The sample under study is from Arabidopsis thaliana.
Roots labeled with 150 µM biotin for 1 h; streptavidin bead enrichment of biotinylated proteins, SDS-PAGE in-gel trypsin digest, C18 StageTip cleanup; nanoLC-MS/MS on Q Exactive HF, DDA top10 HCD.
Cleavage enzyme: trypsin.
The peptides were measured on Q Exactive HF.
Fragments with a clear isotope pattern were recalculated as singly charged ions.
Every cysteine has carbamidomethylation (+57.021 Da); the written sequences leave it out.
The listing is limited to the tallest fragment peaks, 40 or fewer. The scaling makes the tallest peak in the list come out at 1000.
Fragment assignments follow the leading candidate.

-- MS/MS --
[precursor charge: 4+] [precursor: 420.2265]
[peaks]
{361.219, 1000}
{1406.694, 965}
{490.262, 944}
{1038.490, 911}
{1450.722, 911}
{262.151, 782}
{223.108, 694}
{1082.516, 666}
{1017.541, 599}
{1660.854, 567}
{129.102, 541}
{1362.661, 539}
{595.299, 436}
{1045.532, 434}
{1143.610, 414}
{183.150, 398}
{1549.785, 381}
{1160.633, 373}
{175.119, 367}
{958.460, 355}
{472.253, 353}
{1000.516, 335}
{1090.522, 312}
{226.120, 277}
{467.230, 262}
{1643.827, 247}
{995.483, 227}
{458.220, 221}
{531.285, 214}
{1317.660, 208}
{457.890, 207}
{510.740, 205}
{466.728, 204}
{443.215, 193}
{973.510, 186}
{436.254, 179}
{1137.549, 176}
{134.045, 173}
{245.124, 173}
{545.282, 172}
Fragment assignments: none
Top hit: unassigned